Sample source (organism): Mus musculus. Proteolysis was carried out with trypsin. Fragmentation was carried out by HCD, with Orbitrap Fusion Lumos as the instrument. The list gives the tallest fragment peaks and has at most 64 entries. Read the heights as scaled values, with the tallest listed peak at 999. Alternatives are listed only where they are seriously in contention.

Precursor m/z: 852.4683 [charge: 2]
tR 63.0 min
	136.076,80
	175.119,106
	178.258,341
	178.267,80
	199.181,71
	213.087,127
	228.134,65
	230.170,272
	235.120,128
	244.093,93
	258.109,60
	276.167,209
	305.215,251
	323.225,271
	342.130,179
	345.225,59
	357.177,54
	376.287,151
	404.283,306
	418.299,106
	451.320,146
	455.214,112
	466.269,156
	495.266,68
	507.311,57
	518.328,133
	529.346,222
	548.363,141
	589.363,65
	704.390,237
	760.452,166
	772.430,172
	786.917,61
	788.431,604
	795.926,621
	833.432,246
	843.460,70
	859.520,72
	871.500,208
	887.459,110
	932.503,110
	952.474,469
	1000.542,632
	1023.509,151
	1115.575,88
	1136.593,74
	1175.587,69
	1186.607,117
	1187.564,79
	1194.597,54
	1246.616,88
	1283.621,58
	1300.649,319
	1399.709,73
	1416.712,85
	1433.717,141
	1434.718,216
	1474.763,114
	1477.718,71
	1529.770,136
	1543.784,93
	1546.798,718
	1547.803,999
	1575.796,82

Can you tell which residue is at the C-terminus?
Leucine or isoleucine, symbol L/I.

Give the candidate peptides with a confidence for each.
[TMTpro]-VNADEVGGEALGRL
Posterior probability: 99%

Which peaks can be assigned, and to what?
y10 = 1000.54; y13 = 1300.65; b1 = 404.28; whole tag = 305.22; b5 = 833.43; b4 = 704.39; y5 = 529.35; y9 = 871.50; y8 = 772.43; a1 = 376.29; b2 = 518.33; y12 = 1186.61; b6 = 932.50; GGE internal = 244.09; y11 = 1115.58; b10 = 1246.62; b12-NH3 = 1399.71; prec-H2O^2 = 843.46; b9 = 1175.59; b3 = 589.36; b13^2 = 786.92; GEA internal = 258.11; y3 = 345.23; y13-NH3 = 1283.62

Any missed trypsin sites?
1 left uncut: after R13.